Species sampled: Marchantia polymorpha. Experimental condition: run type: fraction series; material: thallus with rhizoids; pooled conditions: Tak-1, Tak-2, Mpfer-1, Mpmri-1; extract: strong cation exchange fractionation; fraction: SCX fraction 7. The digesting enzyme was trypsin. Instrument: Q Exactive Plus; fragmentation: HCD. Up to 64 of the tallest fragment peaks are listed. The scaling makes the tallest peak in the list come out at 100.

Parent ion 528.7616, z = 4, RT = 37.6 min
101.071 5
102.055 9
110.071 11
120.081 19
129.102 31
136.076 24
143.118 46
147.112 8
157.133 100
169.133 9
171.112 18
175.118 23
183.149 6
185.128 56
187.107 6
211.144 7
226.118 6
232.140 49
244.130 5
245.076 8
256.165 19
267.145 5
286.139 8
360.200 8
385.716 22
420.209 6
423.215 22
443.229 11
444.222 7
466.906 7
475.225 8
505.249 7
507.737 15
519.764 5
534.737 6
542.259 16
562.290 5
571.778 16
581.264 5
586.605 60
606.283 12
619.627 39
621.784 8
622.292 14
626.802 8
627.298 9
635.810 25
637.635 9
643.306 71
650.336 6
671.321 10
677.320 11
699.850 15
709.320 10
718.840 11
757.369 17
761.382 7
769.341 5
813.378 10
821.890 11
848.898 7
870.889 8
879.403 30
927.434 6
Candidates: {"ALAVDEDKQQEDVARPDGR": "99%"}
Modifications: none | Intensity explained: 68% | Cleavages seen: 13 of 18 | Cleavage: one end was not made by the enzyme | Order not shown by the fragments: A1-L2, Q10-E11, V13-R15, P16-D17
Assignments: Imm-Q at 101.071 | Imm-E at 102.055 | int(AV-CO) at 143.118 | a2 at 157.133 | int(AV) at 171.112 | y1 at 175.118 | b2 at 185.128 | y2 at 232.140 | int(DK) at 244.130 | int(DE) at 245.076 | b3 at 256.165 | int(AVD) at 286.139 | y7^2 at 385.716 | y8^2 at 443.229 | y4 at 444.222 | y12^3 at 466.906 | y13^3 at 505.249 | y10^2 at 571.778 | y15^3 at 586.605 | y16^3 at 619.627 | y11-H2O^2 at 626.802 | y11-NH3^2 at 627.298 | y11^2 at 635.810 | y17^3 at 643.306 | y12^2 at 699.850 | y13^2 at 757.369 | y14-NH3^2 at 813.378 | y14^2 at 821.890 | y15-NH3^2 at 870.889 | y15^2 at 879.403